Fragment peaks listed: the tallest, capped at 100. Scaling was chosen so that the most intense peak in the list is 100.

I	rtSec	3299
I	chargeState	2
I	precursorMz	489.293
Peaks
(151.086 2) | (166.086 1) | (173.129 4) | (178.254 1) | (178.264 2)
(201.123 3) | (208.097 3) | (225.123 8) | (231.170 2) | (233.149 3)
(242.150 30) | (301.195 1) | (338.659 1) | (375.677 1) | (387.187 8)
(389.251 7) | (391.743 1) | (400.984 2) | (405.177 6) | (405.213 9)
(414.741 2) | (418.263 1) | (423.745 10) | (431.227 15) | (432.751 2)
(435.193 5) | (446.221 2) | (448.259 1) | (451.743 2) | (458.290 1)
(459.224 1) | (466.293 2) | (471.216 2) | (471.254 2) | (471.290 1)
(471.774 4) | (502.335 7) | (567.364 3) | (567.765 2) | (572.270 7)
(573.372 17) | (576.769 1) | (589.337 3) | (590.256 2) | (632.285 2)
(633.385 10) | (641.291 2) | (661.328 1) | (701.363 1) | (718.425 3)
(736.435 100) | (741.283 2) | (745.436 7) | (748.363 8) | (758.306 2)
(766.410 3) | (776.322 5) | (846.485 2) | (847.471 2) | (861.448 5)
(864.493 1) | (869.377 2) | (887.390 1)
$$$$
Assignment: IQYALRTL
Estimated probability: 0.99
Mods: none | Calculated monoisotopic mass: 976.5706 Da | Backbone bonds with an ion: 7 of 7 | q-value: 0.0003 | Order taken from the database: none
Annotation: b2-17 at 225.123, y2 at 233.149, b2 at 242.150, y3 at 389.251, b3 at 405.213, b7-18^2+ at 414.741, b7^2+ at 423.745, y7^2+ at 432.751, b4-17 at 459.224, y4 at 502.335, y5 at 573.372, b5 at 589.337, y6-18 at 718.425, y6 at 736.435, b6 at 745.436, b7 at 846.485, y7-17 at 847.471, y7 at 864.493

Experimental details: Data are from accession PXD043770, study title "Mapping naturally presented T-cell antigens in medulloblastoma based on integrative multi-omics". Organism: Homo sapiens. The sample: material: brain tumor tissue; clinical group: medulloblastoma; extract: HLA class I immunoprecipitation (W6/32). Protease treatment was omitted before the peptides were measured. The measurements used Orbitrap Fusion Lumos as the mass spectrometer and CID for fragmentation.